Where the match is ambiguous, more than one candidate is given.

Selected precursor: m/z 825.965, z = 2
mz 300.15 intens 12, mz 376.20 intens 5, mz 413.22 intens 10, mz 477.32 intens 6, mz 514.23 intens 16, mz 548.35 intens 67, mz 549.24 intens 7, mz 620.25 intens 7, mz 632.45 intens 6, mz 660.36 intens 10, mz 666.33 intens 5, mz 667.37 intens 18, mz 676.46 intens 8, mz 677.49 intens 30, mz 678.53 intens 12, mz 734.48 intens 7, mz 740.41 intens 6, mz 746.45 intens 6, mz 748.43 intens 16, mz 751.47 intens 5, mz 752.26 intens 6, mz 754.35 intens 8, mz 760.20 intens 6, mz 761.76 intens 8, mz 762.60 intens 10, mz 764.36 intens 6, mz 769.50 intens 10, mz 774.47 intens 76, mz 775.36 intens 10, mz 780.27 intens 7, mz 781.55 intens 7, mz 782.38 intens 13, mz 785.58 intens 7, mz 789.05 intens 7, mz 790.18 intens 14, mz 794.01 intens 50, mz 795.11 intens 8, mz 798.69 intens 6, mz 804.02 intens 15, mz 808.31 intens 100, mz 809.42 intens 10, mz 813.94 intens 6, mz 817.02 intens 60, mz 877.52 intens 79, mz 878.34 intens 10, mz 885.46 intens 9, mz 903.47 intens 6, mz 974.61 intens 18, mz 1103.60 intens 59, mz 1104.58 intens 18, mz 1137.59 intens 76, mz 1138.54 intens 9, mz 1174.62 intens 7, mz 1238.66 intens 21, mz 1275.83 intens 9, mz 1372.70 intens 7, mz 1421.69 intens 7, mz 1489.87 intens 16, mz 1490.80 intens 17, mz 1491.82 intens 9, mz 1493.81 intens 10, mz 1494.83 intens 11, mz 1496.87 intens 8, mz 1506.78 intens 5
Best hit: (tmtpro)-ATAEAEPEPK(tmtpro) (confidence 99%)
Modified residues: a TMTpro tag on the N-terminus and a TMTpro tag on K10
Theoretical neutral mass: 1649.9121 Da
Share of listed intensity explained: 45%
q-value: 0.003
Protein's organism: Drosophila melanogaster
Measured neutral mass: 1649.915 Da
Residues the ladder does not order: E8-K10
Assigned peaks: 877.52 -> b6, 774.47 -> y4, 548.35 -> b3 or y2, 817.02 -> precursor-H2O++, 1103.60 -> y7, 677.49 -> y3, 974.61 -> y6, 1104.58 -> y7 iso1, 748.43 -> b5, 678.53 -> y3 iso1, 775.36 -> y4 iso1, 660.36 -> y3-NH3 or b4-NH3, 878.34 -> b6 iso1, 885.46 -> y5-H2O, 1275.83 -> y9, 1174.62 -> y8, 477.32 -> b2, 903.47 -> y5, 376.20 -> b1

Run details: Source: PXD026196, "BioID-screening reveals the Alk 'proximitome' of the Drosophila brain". The material is from Drosophila melanogaster. Conditions of this sample: material: larval brain; extract: streptavidin pull-down of biotinylated proteins. Protease for the digest: trypsin. Acquired on Orbitrap Fusion Lumos with CID. Fragment m/z values are accurate only to about 0.5.